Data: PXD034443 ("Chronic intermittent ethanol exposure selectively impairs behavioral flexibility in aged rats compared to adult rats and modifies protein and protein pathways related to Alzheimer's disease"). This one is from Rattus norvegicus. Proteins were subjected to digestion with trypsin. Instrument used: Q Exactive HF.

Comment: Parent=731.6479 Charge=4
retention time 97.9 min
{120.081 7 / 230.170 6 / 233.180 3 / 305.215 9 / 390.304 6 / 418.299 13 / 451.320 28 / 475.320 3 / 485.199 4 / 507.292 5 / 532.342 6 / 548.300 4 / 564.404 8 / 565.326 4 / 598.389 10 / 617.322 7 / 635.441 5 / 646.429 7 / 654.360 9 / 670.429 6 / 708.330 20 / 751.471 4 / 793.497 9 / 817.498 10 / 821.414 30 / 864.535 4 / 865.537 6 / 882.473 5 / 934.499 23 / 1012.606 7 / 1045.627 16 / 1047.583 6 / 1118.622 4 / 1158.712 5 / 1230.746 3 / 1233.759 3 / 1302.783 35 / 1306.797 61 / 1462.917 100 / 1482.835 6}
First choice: [TMTpro]-ENC[Carbamidomethyl]LILAVSPANSDLANSDALK[TMTpro]
Conf.: 90%
Other possibilities: none
Mods: a TMTpro tag on the N-terminus, carbamidomethylation on C3 and a TMTpro tag on K22 | Calculated mass: 2922.5618 Da | Precursor error: +0.2 ppm | Intensity explained: 28% | Cleavages seen: 9 of 21 | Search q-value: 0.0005 | Taxon: Rattus norvegicus | Neutral mass: 2922.562 Da | Stretches of unproven order: E1-N2, V8-D19
Assignments: 305.22 is tag ion, 451.32 is y1, 485.20 is internal PANSD, 548.30 is b2, 564.40 is y2, 635.44 is y3, 708.33 is b3, 821.41 is b4, 934.50 is b5, 1047.58 is b6, 1118.62 is b7